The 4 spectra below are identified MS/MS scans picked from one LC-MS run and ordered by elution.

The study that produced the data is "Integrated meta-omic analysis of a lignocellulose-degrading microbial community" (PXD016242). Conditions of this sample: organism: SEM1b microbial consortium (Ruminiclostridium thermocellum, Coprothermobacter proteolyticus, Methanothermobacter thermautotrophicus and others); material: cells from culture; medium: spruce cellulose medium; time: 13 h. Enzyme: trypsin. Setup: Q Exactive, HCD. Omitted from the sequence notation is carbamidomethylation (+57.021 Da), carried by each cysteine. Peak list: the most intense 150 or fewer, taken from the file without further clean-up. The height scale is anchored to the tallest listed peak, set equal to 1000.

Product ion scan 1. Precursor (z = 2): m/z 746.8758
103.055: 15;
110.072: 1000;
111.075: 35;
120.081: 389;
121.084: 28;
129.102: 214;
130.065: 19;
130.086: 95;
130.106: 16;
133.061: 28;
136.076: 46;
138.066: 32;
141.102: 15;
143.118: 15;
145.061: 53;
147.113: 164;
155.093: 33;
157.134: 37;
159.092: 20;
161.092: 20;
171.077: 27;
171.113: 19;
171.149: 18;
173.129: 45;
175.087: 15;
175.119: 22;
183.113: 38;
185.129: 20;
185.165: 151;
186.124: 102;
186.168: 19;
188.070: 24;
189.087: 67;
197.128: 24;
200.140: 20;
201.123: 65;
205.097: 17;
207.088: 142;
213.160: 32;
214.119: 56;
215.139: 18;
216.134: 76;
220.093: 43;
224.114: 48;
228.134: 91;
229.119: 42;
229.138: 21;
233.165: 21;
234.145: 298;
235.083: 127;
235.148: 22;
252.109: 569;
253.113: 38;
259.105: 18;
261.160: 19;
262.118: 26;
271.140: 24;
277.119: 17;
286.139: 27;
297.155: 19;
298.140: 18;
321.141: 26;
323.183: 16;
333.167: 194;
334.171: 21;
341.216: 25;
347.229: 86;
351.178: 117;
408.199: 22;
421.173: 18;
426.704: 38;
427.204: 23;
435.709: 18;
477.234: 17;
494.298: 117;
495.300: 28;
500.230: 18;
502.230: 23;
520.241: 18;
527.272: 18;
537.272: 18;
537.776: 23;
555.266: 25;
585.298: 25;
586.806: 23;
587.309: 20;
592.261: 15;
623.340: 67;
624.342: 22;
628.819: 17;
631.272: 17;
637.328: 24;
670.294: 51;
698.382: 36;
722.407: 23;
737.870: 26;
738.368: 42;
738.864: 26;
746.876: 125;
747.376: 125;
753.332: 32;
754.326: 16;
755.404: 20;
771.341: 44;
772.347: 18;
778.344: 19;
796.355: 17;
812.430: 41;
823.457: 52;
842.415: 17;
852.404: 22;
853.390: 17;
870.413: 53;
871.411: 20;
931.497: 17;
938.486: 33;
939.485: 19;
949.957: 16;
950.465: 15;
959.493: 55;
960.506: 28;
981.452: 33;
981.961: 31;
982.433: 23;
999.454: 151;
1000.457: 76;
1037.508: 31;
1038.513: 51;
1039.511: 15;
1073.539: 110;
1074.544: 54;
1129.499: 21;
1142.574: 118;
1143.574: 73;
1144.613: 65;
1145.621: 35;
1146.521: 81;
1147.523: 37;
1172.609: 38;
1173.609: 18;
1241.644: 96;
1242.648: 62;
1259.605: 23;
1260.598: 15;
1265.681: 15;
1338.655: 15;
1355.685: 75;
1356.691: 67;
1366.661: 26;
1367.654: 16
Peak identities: 147.113: y1 +K | 234.145: y2 +S | 347.229: y3 +L | 494.298: y4 +F | 623.340: y5 +E | 722.407: y6 +V | 823.457: y7 +T | 938.486: y8 +D | 1142.574: y10 +GF | 1241.644: y11 +V | 1355.685: y12 +N | 252.109: b2 +HN | 351.178: b3 +V | 408.199: b4 +G | 555.266: b5 +F | 670.294: b6 +D | 771.341: b7 +T | 870.413: b8 +V | 435.709: b8(2+) | 999.454: b9 +E | 500.230: b9(2+) | 1146.521: b10 +F | 1259.605: b11 +L | 129.102: y1-H2O | 130.086: y1-NH3 | 216.134: y2-H2O | 1338.655: y12-NH3 | 235.083: b2-NH3 | 333.167: b3-H2O | 753.332: b7-H2O | 852.404: b8-H2O | 853.390: b8-NH3 | 426.704: b8-H2O(2+) | 981.452: b9-H2O | 982.433: b9-NH3 | 1129.499: b10-NH3 | 224.114: a2 | 323.183: a3 | 527.272: a5 | 842.415: a8 | 737.870: prec-H2O(2+) | 738.368: prec-NH3(2+) | 746.876: prec(2+) | 173.129: int TV-CO | 183.113: int TV-H2O | 186.124: int NV-CO | 201.123: int TV | 205.097: int GF | 214.119: int NV | 229.119: int VE | 233.165: int FL-CO | 261.160: int FL | 271.140: int NVG | 277.119: int EF | 421.173: int GFDT | 477.234: int TVEF | 110.072: immonium H | 120.081: immonium F | 111.075: immonium H isotope | 121.084: immonium F isotope | 130.106: y1-H2O isotope | 235.148: y2 isotope | 253.113: b2 isotope | 334.171: b3-H2O isotope | 427.204: b8-H2O(2+) isotope | 495.300: y4 isotope | 624.342: y5 isotope | 738.864: prec-NH3(2+) isotope | 747.376: prec(2+) isotope | 772.347: b7 isotope | 871.411: b8 isotope | 939.485: y8 isotope | 1000.457: b9 isotope | 1143.574: y10 isotope | 1147.523: b10 isotope | 1242.648: y11 isotope | 1260.598: b11 isotope | 1356.691: y12 isotope
Likeliest peptide: HNVGFDTVEFLSK (99%)
PTMs: none
Monoisotopic mass: 1491.7358 Da

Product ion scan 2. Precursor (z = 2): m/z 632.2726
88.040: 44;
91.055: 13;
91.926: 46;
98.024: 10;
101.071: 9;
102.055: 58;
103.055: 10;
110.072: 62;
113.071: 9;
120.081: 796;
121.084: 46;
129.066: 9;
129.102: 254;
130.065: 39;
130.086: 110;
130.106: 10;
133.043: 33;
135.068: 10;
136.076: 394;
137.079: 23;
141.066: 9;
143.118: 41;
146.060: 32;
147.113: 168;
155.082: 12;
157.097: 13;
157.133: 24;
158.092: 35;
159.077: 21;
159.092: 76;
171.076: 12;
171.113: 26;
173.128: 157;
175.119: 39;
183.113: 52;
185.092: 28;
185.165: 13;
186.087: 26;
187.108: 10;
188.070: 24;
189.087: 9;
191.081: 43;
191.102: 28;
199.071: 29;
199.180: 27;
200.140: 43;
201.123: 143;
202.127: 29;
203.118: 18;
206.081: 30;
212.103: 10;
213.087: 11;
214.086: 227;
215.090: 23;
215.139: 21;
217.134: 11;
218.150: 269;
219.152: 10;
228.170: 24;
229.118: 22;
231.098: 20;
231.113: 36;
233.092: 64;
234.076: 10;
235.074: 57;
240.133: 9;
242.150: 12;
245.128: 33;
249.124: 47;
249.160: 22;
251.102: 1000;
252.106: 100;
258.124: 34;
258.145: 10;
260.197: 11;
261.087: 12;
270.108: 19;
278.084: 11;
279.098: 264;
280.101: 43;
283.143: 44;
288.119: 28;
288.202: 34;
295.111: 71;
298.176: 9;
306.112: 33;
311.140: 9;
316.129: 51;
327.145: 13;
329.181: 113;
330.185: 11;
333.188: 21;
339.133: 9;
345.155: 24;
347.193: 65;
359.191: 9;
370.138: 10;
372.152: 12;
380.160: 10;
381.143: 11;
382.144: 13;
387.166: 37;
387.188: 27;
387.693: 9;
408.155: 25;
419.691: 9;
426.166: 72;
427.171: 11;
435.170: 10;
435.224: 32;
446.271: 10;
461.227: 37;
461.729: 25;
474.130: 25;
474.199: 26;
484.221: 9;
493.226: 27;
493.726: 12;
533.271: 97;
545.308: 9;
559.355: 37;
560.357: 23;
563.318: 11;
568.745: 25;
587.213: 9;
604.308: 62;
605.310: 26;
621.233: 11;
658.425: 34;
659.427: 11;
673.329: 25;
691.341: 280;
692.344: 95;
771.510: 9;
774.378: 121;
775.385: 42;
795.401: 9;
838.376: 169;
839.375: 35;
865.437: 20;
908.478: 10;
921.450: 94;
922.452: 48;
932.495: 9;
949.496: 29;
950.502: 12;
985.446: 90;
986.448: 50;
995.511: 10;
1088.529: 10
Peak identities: 147.113: y1 +K | 218.150: y2 +A | 347.193: y3 +E | 533.271: y4 +W | 604.308: y5 +A | 691.341: y6 +S | 838.376: y7 +M[Oxidation] | 419.691: y7(2+) | 985.446: y8 +F | 493.226: y8(2+) | 279.098: b2 +DY | 426.166: b3 +F | 129.102: y1-H2O | 130.086: y1-NH3 | 200.140: y2-H2O | 201.123: y2-NH3 | 329.181: y3-H2O | 673.329: y6-H2O | 774.378: y7-CH4SO | 387.693: y7-CH4SO(2+) | 921.450: y8-CH4SO | 461.227: y8-CH4SO(2+) | 484.221: y8-H2O(2+) | 261.087: b2-H2O | 408.155: b3-H2O | 88.040: a1 | 251.102: a2 | 141.066: int SA-H2O | 159.077: int SA | 235.074: int M[Oxidation]S | 258.124: int AW | 283.143: int YF-CO | 295.111: int FM[Oxidation] | 306.112: int M[Oxidation]SA | 311.140: int YF | 316.129: int WE | 327.145: int SAW-H2O | 345.155: int SAW | 382.144: int FM[Oxidation]S | 387.166: int AWE | 474.199: int SAWE | 102.055: immonium E | 120.081: immonium F | 136.076: immonium Y | 159.092: immonium W | 121.084: immonium F isotope | 130.106: y1-H2O isotope | 137.079: immonium Y isotope | 202.127: y2-NH3 isotope | 219.152: y2 isotope | 252.106: a2 isotope | 280.101: b2 isotope | 330.185: y3-H2O isotope | 427.171: b3 isotope | 461.729: y8-CH4SO(2+) isotope | 493.726: y8(2+) isotope | 605.310: y5 isotope | 692.344: y6 isotope | 775.385: y7-CH4SO isotope | 839.375: y7 isotope | 922.452: y8-CH4SO isotope | 986.448: y8 isotope
Likeliest peptide: DYFM[Oxidation]SAWEAK (99%)
PTMs: oxidation on M4
Monoisotopic mass: 1262.5278 Da

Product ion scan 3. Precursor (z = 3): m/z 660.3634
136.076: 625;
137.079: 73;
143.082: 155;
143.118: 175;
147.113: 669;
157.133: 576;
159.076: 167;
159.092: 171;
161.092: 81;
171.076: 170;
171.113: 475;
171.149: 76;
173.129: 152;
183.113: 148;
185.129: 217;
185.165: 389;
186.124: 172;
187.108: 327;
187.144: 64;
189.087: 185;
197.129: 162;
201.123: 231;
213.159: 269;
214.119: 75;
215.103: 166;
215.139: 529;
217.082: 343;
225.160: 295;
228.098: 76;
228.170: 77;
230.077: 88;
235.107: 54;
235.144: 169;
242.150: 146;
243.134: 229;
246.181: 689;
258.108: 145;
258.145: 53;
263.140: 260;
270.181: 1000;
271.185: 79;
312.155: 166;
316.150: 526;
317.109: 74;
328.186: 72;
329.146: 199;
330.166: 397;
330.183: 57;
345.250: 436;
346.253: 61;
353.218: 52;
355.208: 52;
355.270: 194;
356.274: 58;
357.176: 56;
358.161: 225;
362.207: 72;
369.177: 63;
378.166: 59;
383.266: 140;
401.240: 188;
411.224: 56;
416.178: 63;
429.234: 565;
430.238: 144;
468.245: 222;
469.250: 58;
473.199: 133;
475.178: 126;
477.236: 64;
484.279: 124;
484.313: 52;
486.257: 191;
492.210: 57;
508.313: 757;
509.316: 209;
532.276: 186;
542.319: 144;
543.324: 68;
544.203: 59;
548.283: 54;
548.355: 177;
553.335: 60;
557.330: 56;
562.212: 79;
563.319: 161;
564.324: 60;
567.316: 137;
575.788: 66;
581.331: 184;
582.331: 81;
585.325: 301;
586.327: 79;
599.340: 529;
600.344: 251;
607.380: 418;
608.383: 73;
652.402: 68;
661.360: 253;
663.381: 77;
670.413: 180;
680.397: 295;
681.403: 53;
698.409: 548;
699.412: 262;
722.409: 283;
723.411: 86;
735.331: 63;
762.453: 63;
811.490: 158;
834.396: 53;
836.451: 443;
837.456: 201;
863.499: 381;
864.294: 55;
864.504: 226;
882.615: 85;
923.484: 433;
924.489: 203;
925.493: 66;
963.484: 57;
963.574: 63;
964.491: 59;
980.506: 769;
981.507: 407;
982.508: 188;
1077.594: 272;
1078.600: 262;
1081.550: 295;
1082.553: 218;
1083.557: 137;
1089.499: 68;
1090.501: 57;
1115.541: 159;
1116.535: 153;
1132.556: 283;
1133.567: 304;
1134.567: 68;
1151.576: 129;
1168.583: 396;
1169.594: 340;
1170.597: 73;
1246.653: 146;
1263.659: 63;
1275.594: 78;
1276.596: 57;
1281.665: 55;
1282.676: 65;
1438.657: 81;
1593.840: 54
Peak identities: 147.113: y1 +K | 246.181: y2 +V | 345.250: y3 +V | 173.129: y3(2+) | 508.313: y4 +Y | 607.380: y5 +V | 722.409: y6 +D | 836.451: y7 +N | 923.484: y8 +S | 980.506: y9 +G | 1081.550: y10 +T | 1168.583: y11 +S | 1281.665: y12 +L | 171.113: b2 +LG | 270.181: b3 +V | 383.266: b4 +L | 484.313: b5 +T | 599.340: b6 +D | 698.409: b7 +V | 811.490: b8 +L | 228.170: y2-H2O | 963.484: y9-NH3 | 532.276: y10-H2O(2+) | 575.788: y11-H2O(2+) | 1263.659: y12-H2O | 581.331: b6-H2O | 680.397: b7-H2O | 143.118: a2 | 355.270: a4 | 670.413: a7 | 159.076: int TG | 161.092: int ST-CO | 171.076: int ST-H2O | 183.113: int LS-H2O | 185.165: int VL-CO | 187.108: int DV-CO | 187.144: int LT-CO | 189.087: int ST | 197.129: int LT-H2O | 201.123: int LS | 213.159: int VL | 215.103: int DV | 215.139: int LT | 217.082: int TD | 230.077: int ND | 235.144: int VY-CO | 263.140: int VY | 312.155: int LTD-H2O | 316.150: int TDV | 317.109: int SND | 328.186: int DVL | 329.146: int NDV | 330.166: int LTD | 362.207: int VYV | 378.166: int DVY | 401.240: int VLST | 416.178: int SNDV | 429.234: int VLTD | 477.236: int DVYV | 492.210: int NDVY | 136.076: immonium Y | 137.079: immonium Y isotope | 271.185: b3 isotope | 346.253: y3 isotope | 356.274: a4 isotope | 430.238: int VLTD isotope | 509.316: y4 isotope | 582.331: b6-H2O isotope | 600.344: b6 isotope | 608.383: y5 isotope | 681.403: b7-H2O isotope | 699.412: b7 isotope | 723.411: y6 isotope | 837.456: y7 isotope | 924.489: y8 isotope | 925.493: y8 2nd isotope | 964.491: y9-NH3 isotope | 981.507: y9 isotope | 982.508: y9 2nd isotope | 1082.553: y10 isotope | 1083.557: y10 2nd isotope | 1169.594: y11 isotope | 1170.597: y11 2nd isotope | 1282.676: y12 isotope
Likeliest peptide: LGVLTDVLSTGSNDVYVVK (99%)
PTMs: none
Monoisotopic mass: 1978.0623 Da

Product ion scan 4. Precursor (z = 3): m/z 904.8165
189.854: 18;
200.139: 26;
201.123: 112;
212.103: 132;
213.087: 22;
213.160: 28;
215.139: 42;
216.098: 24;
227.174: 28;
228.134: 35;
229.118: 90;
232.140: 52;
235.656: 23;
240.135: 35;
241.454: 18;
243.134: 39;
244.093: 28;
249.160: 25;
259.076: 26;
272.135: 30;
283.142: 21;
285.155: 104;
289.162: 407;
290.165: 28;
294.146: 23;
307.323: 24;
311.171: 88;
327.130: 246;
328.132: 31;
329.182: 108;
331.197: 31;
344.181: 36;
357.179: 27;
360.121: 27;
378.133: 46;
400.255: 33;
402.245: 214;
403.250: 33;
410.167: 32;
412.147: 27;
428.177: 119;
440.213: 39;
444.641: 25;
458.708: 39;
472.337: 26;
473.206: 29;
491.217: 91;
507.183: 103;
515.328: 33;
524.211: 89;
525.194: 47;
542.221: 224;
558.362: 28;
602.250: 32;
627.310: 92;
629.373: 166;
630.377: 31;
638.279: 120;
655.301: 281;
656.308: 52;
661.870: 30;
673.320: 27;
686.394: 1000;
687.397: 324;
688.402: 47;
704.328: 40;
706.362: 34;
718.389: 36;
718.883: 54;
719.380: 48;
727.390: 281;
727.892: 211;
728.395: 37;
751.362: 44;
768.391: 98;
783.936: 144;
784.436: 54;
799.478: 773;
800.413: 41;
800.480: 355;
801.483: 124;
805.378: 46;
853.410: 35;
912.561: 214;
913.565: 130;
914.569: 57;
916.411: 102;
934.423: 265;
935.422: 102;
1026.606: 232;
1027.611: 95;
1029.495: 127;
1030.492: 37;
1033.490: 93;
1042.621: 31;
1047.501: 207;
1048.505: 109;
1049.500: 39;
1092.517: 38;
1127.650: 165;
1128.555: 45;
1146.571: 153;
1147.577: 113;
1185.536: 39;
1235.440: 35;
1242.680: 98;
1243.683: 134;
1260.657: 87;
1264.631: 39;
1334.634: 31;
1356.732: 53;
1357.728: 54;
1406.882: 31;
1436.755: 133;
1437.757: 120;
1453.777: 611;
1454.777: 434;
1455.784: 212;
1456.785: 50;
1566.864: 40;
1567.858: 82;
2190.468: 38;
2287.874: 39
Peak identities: 232.140: y2 +GR | 289.162: y3 +G | 402.245: y4 +L | 515.328: y5 +L | 629.373: y6 +N | 686.394: y7 +G | 799.478: y8 +L | 912.561: y9 +L | 1026.606: y10 +N | 1127.650: y11 +T | 1242.680: y12 +D | 1453.777: y14 +PN | 727.390: y14(2+) | 1566.864: y15 +L | 783.936: y15(2+) | 201.123: b2 +LS | 329.182: b3 +Q | 704.328: b6 +VEM[Oxidation] | 805.378: b7 +T | 934.423: b8 +E | 1047.501: b9 +L | 1146.571: b10 +V | 272.135: y3-NH3 | 1436.755: y14-NH3 | 718.389: y14-H2O(2+) | 718.883: y14-NH3(2+) | 311.171: b3-H2O | 916.411: b8-H2O | 1029.495: b9-H2O | 1128.555: b10-H2O | 200.139: int QV-CO | 212.103: int PN | 213.160: int LV | 215.139: int EL-CO | 216.098: int SQ | 227.174: int LL | 228.134: int QV | 229.118: int VE | 243.134: int EL | 285.155: int LGN | 327.130: int PND | 344.181: int TEL | 357.179: int QVE | 360.121: int EM[Oxidation]T-H2O | 378.133: int EM[Oxidation]T | 428.177: int PNDT | 440.213: int LPND | 491.217: int M[Oxidation]TEL | 542.221: int PNDTN | 655.301: int PNDTNL | 290.165: y3 isotope | 328.132: int PND isotope | 403.250: y4 isotope | 630.377: y6 isotope | 656.308: int PNDTNL isotope | 687.397: y7 isotope | 688.402: y7 2nd isotope | 719.380: y14-NH3(2+) isotope | 727.892: y14(2+) isotope | 728.395: y14(2+) 2nd isotope | 784.436: y15(2+) isotope | 800.480: y8 isotope | 801.483: y8 2nd isotope | 913.565: y9 isotope | 914.569: y9 2nd isotope | 935.422: b8 isotope | 1027.611: y10 isotope | 1030.492: b9-H2O isotope | 1048.505: b9 isotope | 1049.500: b9 2nd isotope | 1147.577: b10 isotope | 1243.683: y12 isotope | 1437.757: y14-NH3 isotope | 1454.777: y14 isotope | 1455.784: y14 2nd isotope | 1456.785: y14 3rd isotope
Likeliest peptide: LSQVEM[Oxidation]TELVLPNDTNLLGNLLGGR (99%)
PTMs: oxidation on M6
Monoisotopic mass: 2711.4164 Da